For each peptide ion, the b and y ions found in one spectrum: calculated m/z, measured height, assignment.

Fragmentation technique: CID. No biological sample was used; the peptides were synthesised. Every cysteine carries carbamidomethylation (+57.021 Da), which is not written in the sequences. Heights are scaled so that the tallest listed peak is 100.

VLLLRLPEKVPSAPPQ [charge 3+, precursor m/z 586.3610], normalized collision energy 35
213.160: 6 = b2
244.129: 8 = y2
298.218: 1 = b5^2
326.244: 2 = b3
341.182: 35 = y3
354.760: 1 = b6^2
403.287: 1 = b7^2
412.219: 1 = y4
412.237: 1 = y8^2
439.328: 1 = b4
467.808: 1 = b8^2
525.285: 2 = y10^2
531.855: 4 = b9^2
581.390: 1 = b10^2
595.429: 4 = b5
596.304: 3 = y6
629.916: 1 = b11^2
659.878: 3 = y12^2
673.432: 2 = b12^2
695.372: 4 = y7
708.951: 100 = b13^2
716.420: 7 = y13^2
757.477: 24 = b14^2
772.962: 91 = y14^2
805.566: 1 = b7
806.003: 1 = b15^2
823.467: 1 = y8
829.504: 6 = y15^2
934.608: 2 = b8
952.510: 1 = y9
1049.563: 1 = y10
1062.703: 1 = b9
1161.772: 1 = b10
1162.647: 1 = y11
1318.748: 1 = y12

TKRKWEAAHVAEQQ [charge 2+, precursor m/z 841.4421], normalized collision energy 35
275.135: 2 = y2
386.251: 3 = b3
404.178: 2 = y3
450.756: 2 = b7^2
475.215: 10 = y4
514.346: 6 = b4
554.804: 2 = b9^2
574.283: 5 = y5
604.338: 15 = b10^2
639.857: 26 = b11^2
700.425: 6 = b5
704.378: 51 = b12^2
711.342: 21 = y6
726.871: 12 = y12^2
768.408: 100 = b13^2
782.379: 10 = y7
829.468: 19 = b6
853.416: 6 = y8
900.505: 12 = b7
971.542: 30 = b8
982.459: 6 = y9
1108.601: 21 = b9
1168.538: 4 = y10
1207.669: 40 = b10
1278.707: 15 = b11
1296.633: 6 = y11
1407.749: 17 = b12
1452.734: 5 = y12
1535.808: 1 = b13

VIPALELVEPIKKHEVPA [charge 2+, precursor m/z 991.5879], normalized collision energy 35
286.176: 1 = y3
310.213: 1 = b3
381.250: 1 = b4
415.219: 1 = y4
494.334: 1 = b5
552.278: 1 = y5
574.327: 1 = y10^2
623.376: 5 = b6
680.373: 1 = y6
680.403: 1 = y12^2
736.460: 3 = b7
744.925: 1 = y13^2
784.482: 2 = b14^2
808.468: 1 = y7
835.529: 3 = b8
849.003: 8 = b15^2
885.512: 12 = y16^2
898.538: 100 = b16^2
921.552: 1 = y8
947.064: 3 = b17^2
964.571: 4 = b9
1018.604: 4 = y9
1061.624: 2 = b10
1147.647: 2 = y10
1174.708: 2 = b11
1246.715: 2 = y11
1302.803: 2 = b12
1359.799: 1 = y12
1430.898: 3 = b13
1488.842: 1 = y13
1567.957: 1 = b14
1601.926: 1 = y14
1697.000: 1 = b15
1770.016: 1 = y16
1796.068: 1 = b16